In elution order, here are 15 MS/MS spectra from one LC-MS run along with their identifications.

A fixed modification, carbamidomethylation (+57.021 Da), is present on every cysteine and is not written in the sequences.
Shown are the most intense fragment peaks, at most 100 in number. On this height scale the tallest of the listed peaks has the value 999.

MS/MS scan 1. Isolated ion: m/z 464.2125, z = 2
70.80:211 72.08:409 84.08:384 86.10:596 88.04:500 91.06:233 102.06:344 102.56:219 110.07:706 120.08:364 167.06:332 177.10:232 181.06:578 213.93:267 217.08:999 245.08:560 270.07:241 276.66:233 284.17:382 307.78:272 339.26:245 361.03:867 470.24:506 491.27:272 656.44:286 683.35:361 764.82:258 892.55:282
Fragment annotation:
72.08	imm V
84.08	imm K-NH3
88.04	a1
102.06	imm E
110.07	imm H
217.08	a2
245.08	b2
284.17	y2
470.24	y4
683.35	y6
Peptide matches:
1) DENVGEHK (90%)
Molecular formula: C37H58N12O16; Backbone bonds with an ion: 3 of 7; Residues whose order the peaks leave open: D1-E2, N3-V4, G5-E6, H7-K8

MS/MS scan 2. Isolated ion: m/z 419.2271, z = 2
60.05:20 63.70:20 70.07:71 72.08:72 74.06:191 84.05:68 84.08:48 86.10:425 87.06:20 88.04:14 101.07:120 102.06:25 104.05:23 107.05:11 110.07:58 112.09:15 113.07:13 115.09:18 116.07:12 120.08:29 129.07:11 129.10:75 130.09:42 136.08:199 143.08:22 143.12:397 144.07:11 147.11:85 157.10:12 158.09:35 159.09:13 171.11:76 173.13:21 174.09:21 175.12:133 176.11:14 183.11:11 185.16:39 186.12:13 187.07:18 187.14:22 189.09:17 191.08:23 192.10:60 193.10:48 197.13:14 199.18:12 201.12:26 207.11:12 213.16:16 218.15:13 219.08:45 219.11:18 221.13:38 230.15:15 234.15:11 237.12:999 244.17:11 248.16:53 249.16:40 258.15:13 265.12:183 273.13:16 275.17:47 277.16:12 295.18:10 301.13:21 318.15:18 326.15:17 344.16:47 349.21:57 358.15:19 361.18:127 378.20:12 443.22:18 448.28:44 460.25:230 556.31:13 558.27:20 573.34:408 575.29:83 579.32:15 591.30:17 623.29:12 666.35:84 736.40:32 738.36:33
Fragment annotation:
72.08	imm V
74.06	a1
84.05	imm E-H2O
86.10	imm L/I
102.06	imm E
112.09	imm R-NH3
129.10	internal VG-CO
136.08	imm Y
157.10	internal VG
158.09	y1-NH3
175.12	y1
185.16	internal LV-CO
187.07	internal GE
213.16	internal LV
237.12	a2
249.16	internal YL-CO
265.12	b2
277.16	internal YL
344.16	y3-NH3
361.18	y3
378.20	b3
443.22	y4-NH3
460.25	y4
556.31	y5-NH3
573.34	y5
736.40	y6
Peptide matches:
1) TYLVGER (99%)
Molecular formula: C37H60N10O12; Backbone bonds with an ion: 5 of 6; Residues whose order the peaks leave open: G5-E6

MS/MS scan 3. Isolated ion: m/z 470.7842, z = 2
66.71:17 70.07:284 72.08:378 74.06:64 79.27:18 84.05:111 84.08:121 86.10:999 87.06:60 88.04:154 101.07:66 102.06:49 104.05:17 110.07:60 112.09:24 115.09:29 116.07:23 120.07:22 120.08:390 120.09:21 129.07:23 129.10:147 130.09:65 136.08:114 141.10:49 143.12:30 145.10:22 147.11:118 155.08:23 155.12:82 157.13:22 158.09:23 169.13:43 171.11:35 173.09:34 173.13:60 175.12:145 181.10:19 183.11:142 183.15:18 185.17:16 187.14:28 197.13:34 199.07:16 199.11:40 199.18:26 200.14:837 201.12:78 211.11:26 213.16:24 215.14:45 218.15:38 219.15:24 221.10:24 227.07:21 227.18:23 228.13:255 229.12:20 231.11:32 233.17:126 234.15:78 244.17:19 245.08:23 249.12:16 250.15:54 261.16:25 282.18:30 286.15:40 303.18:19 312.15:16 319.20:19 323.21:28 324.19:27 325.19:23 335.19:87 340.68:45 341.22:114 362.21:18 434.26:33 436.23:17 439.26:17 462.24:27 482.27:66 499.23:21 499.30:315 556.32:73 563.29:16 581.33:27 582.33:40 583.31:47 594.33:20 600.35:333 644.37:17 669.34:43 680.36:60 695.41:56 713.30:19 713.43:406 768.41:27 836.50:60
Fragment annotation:
70.07	imm P
72.08	imm V
74.06	imm T
84.05	imm Q-NH3
86.10	imm L/I
87.06	a1
101.07	imm Q
112.09	imm R-NH3
158.09	y1-NH3
169.13	internal PV-CO
171.11	internal TP-CO
175.12	y1
181.10	internal TP-H2O
187.14	internal LT-CO
197.13	internal PV
199.11	internal TP
199.18	internal LL-CO
200.14	a2
211.11	b2-NH3
215.14	internal LT
227.18	internal LL
228.13	b2
250.15	y4^2+
286.15	y2-NH3
303.18	y2
323.21	b3-H2O
324.19	b3-NH3
325.19	internal PVQ
341.22	b3
482.27	y4-NH3
499.30	y4
583.31	y5-NH3
600.35	y5
695.41	y6-H2O
713.43	y6
Peptide matches:
1) NLLTPVQR (99%)
Molecular formula: C41H73N13O12; Backbone bonds with an ion: 5 of 7; Residues whose order the peaks leave open: N1-L2, P5-V6

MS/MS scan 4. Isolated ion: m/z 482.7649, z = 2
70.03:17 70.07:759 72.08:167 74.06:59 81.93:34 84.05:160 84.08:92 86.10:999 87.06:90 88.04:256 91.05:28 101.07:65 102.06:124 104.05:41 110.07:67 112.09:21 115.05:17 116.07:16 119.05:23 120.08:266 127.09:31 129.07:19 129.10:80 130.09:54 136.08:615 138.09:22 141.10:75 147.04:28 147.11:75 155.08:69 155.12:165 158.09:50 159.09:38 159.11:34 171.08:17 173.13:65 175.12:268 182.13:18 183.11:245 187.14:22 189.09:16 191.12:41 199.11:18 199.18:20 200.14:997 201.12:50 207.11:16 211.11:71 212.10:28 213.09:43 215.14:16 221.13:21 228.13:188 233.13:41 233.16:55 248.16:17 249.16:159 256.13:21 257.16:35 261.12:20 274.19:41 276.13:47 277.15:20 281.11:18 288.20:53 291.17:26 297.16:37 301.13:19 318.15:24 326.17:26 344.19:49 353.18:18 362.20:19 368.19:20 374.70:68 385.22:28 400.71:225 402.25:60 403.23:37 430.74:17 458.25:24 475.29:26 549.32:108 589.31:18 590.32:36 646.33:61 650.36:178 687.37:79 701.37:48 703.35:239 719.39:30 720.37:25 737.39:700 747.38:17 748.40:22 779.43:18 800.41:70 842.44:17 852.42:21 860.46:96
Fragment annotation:
72.08	imm V
74.06	imm T
84.05	imm Q-NH3
86.10	imm L/I
87.06	a1
101.07	imm Q
112.09	imm R-NH3
120.08	imm F
158.09	y1-NH3
171.08	internal ST-H2O
173.13	internal LS-CO
175.12	y1
183.11	internal LS-H2O
189.09	internal ST
200.14	a2
201.12	internal LS
211.11	b2-NH3
228.13	b2
257.16	y2-NH3
274.19	y2
276.13	internal FQ
297.16	b3-H2O
385.22	y3-NH3
402.25	y3
549.32	y4
650.36	y5
719.39	y6-H2O
720.37	y6-NH3
737.39	y6
Peptide matches:
1) NLSTFQVR (99%)
Molecular formula: C42H69N13O13; Backbone bonds with an ion: 6 of 7; Residues whose order the peaks leave open: N1-L2
Probably mixed in: YPGGWVER, charge 2, m/z 482.24; its peaks: b2 261.12, b3 318.15, y3 403.23, y4 589.31, y5 646.33, y6 703.35, y7 800.41

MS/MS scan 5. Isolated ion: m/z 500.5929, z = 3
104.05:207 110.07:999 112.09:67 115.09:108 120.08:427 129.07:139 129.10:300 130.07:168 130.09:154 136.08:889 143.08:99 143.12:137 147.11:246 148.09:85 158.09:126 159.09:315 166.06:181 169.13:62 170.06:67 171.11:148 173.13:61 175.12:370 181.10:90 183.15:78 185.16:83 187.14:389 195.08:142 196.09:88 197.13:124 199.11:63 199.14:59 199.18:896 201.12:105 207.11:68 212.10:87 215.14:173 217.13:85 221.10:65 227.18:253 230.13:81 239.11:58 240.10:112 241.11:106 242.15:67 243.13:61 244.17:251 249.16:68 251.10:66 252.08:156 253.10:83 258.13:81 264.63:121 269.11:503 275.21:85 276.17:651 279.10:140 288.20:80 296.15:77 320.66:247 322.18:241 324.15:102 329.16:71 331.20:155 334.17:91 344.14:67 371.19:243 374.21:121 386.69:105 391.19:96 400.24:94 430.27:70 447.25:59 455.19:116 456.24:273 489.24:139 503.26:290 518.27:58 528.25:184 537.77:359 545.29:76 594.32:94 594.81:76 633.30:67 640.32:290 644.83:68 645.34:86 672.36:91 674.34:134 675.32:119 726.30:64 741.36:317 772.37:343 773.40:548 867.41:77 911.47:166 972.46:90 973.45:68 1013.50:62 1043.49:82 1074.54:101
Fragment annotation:
110.07	imm H
112.09	imm R-NH3
136.08	imm Y
158.09	y1-NH3
175.12	y1
195.08	b2-NH3
212.10	b2
320.66	y5^2+
334.17	internal LYG
371.19	y6^2+
374.21	y3
456.24	y8^2+
503.26	y4
537.77	y9^2+
594.32	y10^2+
640.32	y5
644.83	y11^2+
645.34	y11^2+ isotope
741.36	y6
911.47	y8
1074.54	y9
Peptide matches:
1) NPTLYGITHEQAR (99%)
Molecular formula: C65H102N20O21; Backbone bonds with an ion: 9 of 12; Residues whose order the peaks leave open: N1-P2, G6-I7, Q11-A12

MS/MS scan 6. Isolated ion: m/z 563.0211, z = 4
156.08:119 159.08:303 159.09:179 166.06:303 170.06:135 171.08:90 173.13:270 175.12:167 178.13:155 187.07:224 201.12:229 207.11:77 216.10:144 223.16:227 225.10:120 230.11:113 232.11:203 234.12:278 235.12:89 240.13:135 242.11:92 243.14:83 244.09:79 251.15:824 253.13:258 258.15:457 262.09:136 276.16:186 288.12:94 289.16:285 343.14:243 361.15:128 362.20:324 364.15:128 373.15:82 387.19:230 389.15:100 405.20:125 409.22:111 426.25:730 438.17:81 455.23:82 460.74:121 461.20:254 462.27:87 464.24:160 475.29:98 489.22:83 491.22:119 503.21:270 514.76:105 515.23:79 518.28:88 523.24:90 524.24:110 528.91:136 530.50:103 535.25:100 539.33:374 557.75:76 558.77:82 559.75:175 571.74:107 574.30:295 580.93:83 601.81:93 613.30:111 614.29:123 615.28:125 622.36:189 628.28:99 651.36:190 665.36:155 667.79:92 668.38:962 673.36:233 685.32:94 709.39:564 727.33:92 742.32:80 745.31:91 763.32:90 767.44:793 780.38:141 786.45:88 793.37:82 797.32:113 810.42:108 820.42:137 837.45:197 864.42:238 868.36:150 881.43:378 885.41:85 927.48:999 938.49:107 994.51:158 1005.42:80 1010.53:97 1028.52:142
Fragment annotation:
223.16	a2
251.15	b2
258.15	y2-H2O
276.16	y2
387.19	y3-H2O
405.20	y3
515.23	b10-H2O^2+
518.28	y4
524.24	b10^2+
528.91	b15^3+
558.77	prec-NH3^4+
559.75	b11^2+
601.81	y10^2+
628.28	b12^2+
665.36	y5
780.38	y6
881.43	y7
994.51	y8
Peptide matches:
1) LHSTAGNHNDAHLTDFIEEK (99%)
Molecular formula: C96H145N29O34; Backbone bonds with an ion: 10 of 19; Residues whose order the peaks leave open: L1-H2, S3-D10, E19-K20

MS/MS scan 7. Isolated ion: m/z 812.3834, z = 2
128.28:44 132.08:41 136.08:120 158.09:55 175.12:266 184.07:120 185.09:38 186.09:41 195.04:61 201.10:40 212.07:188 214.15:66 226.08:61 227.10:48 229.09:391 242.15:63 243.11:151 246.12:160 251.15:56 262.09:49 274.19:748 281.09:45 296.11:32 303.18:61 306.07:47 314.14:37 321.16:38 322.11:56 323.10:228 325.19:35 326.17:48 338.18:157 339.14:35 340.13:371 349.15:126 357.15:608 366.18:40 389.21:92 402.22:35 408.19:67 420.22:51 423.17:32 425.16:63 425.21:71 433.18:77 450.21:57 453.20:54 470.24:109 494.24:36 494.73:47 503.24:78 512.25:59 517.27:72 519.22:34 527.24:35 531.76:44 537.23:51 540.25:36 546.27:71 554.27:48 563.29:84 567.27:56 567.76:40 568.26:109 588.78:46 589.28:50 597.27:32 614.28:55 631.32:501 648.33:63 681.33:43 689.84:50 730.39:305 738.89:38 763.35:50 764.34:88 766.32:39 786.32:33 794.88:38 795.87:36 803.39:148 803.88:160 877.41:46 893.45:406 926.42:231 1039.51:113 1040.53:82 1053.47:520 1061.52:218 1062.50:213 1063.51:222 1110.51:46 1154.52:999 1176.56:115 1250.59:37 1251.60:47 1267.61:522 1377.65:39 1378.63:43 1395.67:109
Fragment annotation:
136.08	imm Y
158.09	y1-NH3
175.12	y1
201.10	a2
212.07	b2-NH3
214.15	internal QL-CO
229.09	b2
242.15	internal QL
243.11	internal NQ
262.09	internal TC
274.19	y2
339.14	b3-H2O
340.13	b3-NH3
357.15	b3
389.21	y3
470.24	b4
517.27	y4
527.24	y8^2+
614.28	y5-NH3
631.32	y5
730.39	y6
893.45	y7
1053.47	y8
1154.52	y9
1250.59	y10-NH3
1251.60	y10-NH3 isotope
1267.61	y10
1377.65	y11-H2O
1378.63	y11-NH3
1395.67	y11
Peptide matches:
1) NNQLTCYVNQDVR (99%)
Molecular formula: C66H106N22O24S; Backbone bonds with an ion: 11 of 12; Residues whose order the peaks leave open: none

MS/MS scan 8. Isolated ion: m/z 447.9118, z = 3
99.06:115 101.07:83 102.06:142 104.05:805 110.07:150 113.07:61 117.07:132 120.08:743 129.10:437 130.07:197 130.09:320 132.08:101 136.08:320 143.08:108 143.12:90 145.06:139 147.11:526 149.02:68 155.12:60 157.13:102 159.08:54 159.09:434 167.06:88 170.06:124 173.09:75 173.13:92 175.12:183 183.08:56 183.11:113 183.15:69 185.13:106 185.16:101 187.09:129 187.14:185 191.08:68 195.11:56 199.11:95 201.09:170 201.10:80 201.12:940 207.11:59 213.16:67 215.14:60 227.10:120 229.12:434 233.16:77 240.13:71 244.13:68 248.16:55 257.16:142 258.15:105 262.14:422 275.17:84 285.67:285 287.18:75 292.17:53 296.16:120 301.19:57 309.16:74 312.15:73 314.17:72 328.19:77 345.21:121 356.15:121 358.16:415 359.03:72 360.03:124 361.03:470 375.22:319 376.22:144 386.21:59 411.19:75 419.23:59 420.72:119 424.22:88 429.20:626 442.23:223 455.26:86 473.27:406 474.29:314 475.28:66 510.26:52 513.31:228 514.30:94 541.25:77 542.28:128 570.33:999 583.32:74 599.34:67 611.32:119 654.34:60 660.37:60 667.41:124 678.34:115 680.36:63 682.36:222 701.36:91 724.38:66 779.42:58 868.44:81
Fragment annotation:
101.07	imm Q
102.06	imm E
104.05	imm M
129.10	y1-H2O
130.09	y1-NH3
147.11	y1
201.12	a2
229.12	b2
257.16	y2-H2O
258.15	y2-NH3
275.17	y2
285.67	y5^2+
296.16	internal PPT
314.17	internal LEA
358.16	b3
376.22	y3
411.19	b4-H2O
424.22	internal PPTQ
429.20	b4
442.23	prec-NH3^3+
455.26	y4-H2O
473.27	y4
542.28	b5
570.33	y5
701.36	y6
Peptide matches:
1) DLEAIVMPPTQK (90%)
Molecular formula: C59H100N14O19S; Backbone bonds with an ion: 10 of 11; Residues whose order the peaks leave open: D1-L2

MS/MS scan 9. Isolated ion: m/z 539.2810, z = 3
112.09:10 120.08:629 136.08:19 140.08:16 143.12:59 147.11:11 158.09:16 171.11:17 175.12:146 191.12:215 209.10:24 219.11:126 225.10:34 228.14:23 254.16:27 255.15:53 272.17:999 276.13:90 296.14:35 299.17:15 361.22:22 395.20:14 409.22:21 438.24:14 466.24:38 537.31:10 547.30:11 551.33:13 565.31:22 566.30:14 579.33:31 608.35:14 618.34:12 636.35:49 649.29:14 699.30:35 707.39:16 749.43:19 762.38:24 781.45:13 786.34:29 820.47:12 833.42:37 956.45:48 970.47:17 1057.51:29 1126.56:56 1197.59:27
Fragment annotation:
112.09	imm R-NH3
120.08	imm F
143.12	internal GI-CO
158.09	y1-NH3
171.11	internal GI
175.12	y1
191.12	a2
209.10	internal HA
219.11	b2
225.10	internal SH
228.14	internal GIG
254.16	y2-H2O
255.15	y2-NH3
272.17	y2
276.13	b3
296.14	internal SHA
299.17	internal AGIG
395.20	internal GISH
409.22	internal ISHA
649.29	y5
762.38	y6
833.42	y7
970.47	y8
1057.51	y9
Peptide matches:
1) FAGIGISHALFDDPR (99%)
Molecular formula: C74H110N20O21; Backbone bonds with an ion: 9 of 14; Residues whose order the peaks leave open: F1-A2, I4-I6, F11-D13

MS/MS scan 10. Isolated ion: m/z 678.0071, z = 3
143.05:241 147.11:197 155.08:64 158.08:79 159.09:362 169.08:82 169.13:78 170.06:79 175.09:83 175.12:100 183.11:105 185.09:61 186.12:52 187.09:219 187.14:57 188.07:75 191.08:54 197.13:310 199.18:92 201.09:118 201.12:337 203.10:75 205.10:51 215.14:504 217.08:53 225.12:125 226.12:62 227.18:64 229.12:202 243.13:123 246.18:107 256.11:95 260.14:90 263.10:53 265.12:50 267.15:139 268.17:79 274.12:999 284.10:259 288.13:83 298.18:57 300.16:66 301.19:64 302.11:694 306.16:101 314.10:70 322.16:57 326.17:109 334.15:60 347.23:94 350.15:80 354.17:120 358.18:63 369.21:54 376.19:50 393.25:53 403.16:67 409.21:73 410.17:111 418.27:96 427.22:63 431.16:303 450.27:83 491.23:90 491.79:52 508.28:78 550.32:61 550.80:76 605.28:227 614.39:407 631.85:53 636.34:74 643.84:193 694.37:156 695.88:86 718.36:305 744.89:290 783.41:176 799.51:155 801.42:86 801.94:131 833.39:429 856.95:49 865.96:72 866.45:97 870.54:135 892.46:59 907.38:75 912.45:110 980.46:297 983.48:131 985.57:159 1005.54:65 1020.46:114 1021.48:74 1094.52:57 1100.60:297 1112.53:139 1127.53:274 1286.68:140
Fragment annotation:
147.11	y1
159.09	imm W
169.13	internal PV-CO
185.09	internal TT-H2O
186.12	internal GK
187.14	internal IT-CO
197.13	internal PV
201.12	y4-NH3^2+
203.10	internal TT
215.14	internal IT
246.18	y2
260.14	internal TW-CO
268.17	internal PVA
274.12	a2
284.10	b2-H2O
288.13	internal TW
302.11	b2
347.23	y3
369.21	internal PVAT
403.16	a3
418.27	y4
431.16	b3
550.80	y11^2+
614.39	y6
643.84	y12^2+
694.37	y13^2+
744.89	y14^2+
799.51	y8
856.95	y16-H2O^2+
865.96	y16^2+
866.45	y16^2+ isotope
870.54	y9
985.57	y10
1100.60	y11
1286.68	y12
Peptide matches:
1) DWEITTWDDAGKPVATVK (99%)
Molecular formula: C92H138N22O30; Backbone bonds with an ion: 14 of 17; Residues whose order the peaks leave open: D1-W2, G11-K12, P13-V14
Probably mixed in: EIEAEFQDFVK, charge 2, m/z 677.83; its peaks: b2 243.13, y3 393.25, y4 508.28, y6 783.41, y7 912.45, y8 983.48, y9 1112.53

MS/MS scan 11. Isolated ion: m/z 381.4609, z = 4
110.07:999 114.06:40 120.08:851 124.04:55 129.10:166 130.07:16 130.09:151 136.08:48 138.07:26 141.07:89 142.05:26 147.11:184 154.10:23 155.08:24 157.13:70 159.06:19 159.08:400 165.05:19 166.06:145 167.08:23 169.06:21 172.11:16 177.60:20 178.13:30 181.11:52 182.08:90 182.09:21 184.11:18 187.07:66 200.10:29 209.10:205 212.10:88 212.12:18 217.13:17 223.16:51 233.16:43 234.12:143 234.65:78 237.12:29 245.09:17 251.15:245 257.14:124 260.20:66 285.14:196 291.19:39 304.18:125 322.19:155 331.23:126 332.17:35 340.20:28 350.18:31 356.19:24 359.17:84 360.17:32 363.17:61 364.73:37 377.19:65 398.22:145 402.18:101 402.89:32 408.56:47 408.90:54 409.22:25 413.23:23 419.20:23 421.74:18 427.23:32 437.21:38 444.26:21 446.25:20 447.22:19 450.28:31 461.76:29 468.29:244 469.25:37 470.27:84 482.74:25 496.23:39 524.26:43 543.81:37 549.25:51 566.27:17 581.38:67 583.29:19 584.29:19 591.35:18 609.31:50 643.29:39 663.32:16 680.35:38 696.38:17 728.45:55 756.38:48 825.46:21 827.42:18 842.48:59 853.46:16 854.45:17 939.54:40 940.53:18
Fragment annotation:
110.07	imm H
120.08	imm F
129.10	y1-H2O
130.09	y1-NH3
147.11	y1
159.08	a2
169.06	b2-H2O
181.11	internal HA-CO
184.11	internal PN-CO
187.07	b2
209.10	internal HA
212.10	internal PN
223.16	internal IH-CO
234.65	y4^2+
251.15	internal IH
257.14	internal HF-CO
260.20	y2
285.14	internal HF
291.19	y5^2+
322.19	internal AIH
331.23	y3
332.17	b6-H2O^2+
359.17	internal FPN
364.73	y6^2+
398.22	internal IHF
408.56	y10^3+
408.90	y10^3+ isotope
409.22	a4
413.23	y7-NH3^2+
419.20	b4-H2O
421.74	y7^2+
437.21	b4
446.25	y11^3+
450.28	y4-H2O
461.76	y8-NH3^2+
468.29	y4
469.25	internal AIHF
470.27	y8^2+
496.23	internal HFPN
543.81	y9^2+
566.27	b5-H2O
581.38	y5
584.29	b5
609.31	internal PNFIH
663.32	b6-H2O
680.35	b12-NH3^2+
728.45	y6
825.46	y7-NH3
842.48	y7
939.54	y8
Peptide matches:
1) DAIHFPNFIHALK (99%)
Molecular formula: C73H107N19O17; Backbone bonds with an ion: 11 of 12; Residues whose order the peaks leave open: D1-A2

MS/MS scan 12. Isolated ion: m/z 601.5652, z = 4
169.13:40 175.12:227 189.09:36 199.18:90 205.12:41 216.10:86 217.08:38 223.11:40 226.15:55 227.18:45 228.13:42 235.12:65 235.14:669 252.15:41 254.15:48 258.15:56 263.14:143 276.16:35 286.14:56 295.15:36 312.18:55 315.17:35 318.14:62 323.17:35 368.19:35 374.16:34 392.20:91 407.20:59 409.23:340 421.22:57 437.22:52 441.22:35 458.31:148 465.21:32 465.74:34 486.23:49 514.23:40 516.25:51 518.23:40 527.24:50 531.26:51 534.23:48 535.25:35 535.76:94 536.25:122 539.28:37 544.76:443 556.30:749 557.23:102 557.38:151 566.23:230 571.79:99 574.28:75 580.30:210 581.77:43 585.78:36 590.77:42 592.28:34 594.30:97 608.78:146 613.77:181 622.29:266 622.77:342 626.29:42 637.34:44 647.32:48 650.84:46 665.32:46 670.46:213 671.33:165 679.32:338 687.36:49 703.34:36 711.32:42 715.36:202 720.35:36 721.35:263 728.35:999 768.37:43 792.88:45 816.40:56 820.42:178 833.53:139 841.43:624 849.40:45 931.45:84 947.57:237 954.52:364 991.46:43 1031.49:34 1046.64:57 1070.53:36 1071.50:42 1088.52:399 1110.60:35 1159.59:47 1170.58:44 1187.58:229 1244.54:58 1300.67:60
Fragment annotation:
175.12	y1
205.12	y3^2+
235.14	a2
263.14	b2
286.14	internal LGD
295.15	y2-NH3
312.18	y2
318.14	internal YPG
374.16	internal TTNG
392.20	y3-NH3
409.23	y3
421.22	y7^2+
539.28	y4-NH3
556.30	y4
647.32	b11^2+
671.33	y5
711.32	y6-NH3
715.36	internal PGYFHI
728.35	y6
841.43	y7
954.52	y8
1110.60	y10
Peptide matches:
1) VYPGYFHITTNGVLLGDFPHR (99%)
Molecular formula: C114H163N29O29; Backbone bonds with an ion: 10 of 20; Residues whose order the peaks leave open: V1-Y2, P3-N11, G12-V13

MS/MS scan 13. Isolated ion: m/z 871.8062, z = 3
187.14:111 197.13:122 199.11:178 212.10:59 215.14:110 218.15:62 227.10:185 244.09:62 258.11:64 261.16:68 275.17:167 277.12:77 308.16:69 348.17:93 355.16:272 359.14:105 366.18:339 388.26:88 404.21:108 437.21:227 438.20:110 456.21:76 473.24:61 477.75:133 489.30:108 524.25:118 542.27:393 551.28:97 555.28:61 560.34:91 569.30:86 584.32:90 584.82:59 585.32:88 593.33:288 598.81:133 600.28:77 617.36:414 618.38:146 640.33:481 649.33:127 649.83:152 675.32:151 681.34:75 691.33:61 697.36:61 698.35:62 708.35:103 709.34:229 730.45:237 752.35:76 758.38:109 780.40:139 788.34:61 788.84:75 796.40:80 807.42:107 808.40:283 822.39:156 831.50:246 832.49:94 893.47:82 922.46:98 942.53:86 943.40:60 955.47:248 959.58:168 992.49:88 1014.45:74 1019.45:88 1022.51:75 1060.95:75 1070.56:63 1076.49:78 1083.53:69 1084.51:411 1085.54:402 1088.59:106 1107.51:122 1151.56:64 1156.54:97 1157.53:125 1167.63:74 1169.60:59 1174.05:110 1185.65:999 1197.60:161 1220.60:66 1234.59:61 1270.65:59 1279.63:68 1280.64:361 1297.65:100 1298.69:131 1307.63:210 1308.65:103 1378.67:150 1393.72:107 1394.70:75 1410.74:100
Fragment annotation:
187.14	internal LT-CO
197.13	internal LT-H2O
199.11	internal PE-CO
215.14	internal LT
218.15	y2
227.10	internal PE
258.11	internal EQ
275.17	y3
277.12	internal FE
355.16	internal PEQ
388.26	y4
404.21	b7-H2O^2+
477.75	b8-H2O^2+
489.30	y5
542.27	b9-H2O^2+
560.34	y6
569.30	internal PEQTL
584.32	y12-H2O^2+
584.82	y12-NH3^2+
593.33	y12^2+
598.81	b10-H2O^2+
617.36	y7
649.33	b11-H2O^2+
649.83	b11-NH3^2+
697.36	internal PYLSHV
708.35	b6-H2O
730.45	y8
807.42	b7-H2O
808.40	b7-NH3
831.50	y9
942.53	y10-NH3
955.47	b8-NH3
1083.53	b9-H2O
1084.51	b9-NH3
1088.59	y11
1167.63	y12-H2O
1185.65	y12
1197.60	b10-NH3
1297.65	b11-H2O
1410.74	b12-H2O
Peptide matches:
1) QPYLSHVFELTLPEQTLGATIGAK (90%)
Molecular formula: C120H189N29O36; Backbone bonds with an ion: 10 of 23; Residues whose order the peaks leave open: Q1-L12, E14-Q15, A23-K24
Probably mixed in: DLHASLDAVFGGNWNK, charge 2, m/z 872.43; its peaks: y2 261.16, b3 366.18, b4 437.21, b5 524.25, y6 675.32, y7 822.39, y9 992.49, y11 1220.60

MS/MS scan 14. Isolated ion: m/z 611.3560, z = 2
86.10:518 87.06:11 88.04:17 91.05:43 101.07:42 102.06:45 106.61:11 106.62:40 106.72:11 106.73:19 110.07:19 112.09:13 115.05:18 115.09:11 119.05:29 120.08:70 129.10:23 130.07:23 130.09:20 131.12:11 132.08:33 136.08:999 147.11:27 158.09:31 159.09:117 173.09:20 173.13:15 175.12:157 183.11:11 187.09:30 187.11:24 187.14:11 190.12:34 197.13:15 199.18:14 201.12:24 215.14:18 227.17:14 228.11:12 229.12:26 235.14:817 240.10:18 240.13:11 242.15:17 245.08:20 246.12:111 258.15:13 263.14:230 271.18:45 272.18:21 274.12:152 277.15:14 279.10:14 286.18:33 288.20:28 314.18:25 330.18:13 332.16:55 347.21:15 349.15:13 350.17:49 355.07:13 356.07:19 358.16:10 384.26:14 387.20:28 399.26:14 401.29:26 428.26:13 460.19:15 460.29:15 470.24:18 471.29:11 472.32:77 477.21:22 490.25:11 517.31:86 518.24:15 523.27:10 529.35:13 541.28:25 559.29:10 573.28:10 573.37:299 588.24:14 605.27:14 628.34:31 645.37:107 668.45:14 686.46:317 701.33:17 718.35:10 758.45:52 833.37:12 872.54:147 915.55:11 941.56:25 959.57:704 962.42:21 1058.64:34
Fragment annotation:
86.10	imm L/I
112.09	imm R-NH3
136.08	imm Y
158.09	y1-NH3
159.09	imm W
173.09	internal TA
175.12	y1
187.11	internal VS
187.14	internal LT-CO
197.13	internal LT-H2O
199.18	internal IL-CO
215.14	internal LT
227.17	internal IL
235.14	a2
246.12	internal SW-CO
263.14	b2
271.18	y2-NH3
274.12	internal SW
286.18	internal LTA
288.20	y2
332.16	b3-H2O
350.17	b3
384.26	y3-NH3
387.20	internal SWL
399.26	internal LTAI
401.29	y3
428.26	y7-NH3^2+
472.32	y4
518.24	b4-H2O
573.37	y5
668.45	y6-H2O
686.46	y6
872.54	y7
941.56	y8-H2O
959.57	y8
1058.64	y9
Peptide matches:
1) YVSWLTAILR (99%)
Molecular formula: C59H92N14O14; Backbone bonds with an ion: 9 of 9; Residues whose order the peaks leave open: none
Probably mixed in: QGYQQLDEIIQGLTAR, charge 3, m/z 611.66; its peaks: y3 347.21, b3 349.15, y4 460.29, b4 477.21, y5 517.31, b5 605.27, y6 645.37, b6 718.35, y7 758.45, b8 962.42

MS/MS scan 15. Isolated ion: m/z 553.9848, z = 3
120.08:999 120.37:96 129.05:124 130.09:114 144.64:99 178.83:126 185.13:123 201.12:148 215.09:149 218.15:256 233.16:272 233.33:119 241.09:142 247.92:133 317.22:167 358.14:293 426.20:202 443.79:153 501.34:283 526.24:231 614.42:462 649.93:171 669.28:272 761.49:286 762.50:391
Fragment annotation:
120.08	imm F
130.09	y1-NH3
185.13	internal LA
201.12	y2-NH3
218.15	y2
317.22	y3
358.14	b3
501.34	y5
614.42	y6
669.28	b6-H2O
761.49	y7
Peptide matches:
1) QNDIESVLFLLAVAK (90%)
Molecular formula: C76H126N18O23; Backbone bonds with an ion: 6 of 14; Residues whose order the peaks leave open: Q1-D3, I4-L8, L11-A12, A14-K15

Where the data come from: Digest: trypsin. Peptide fragmentation: HCD.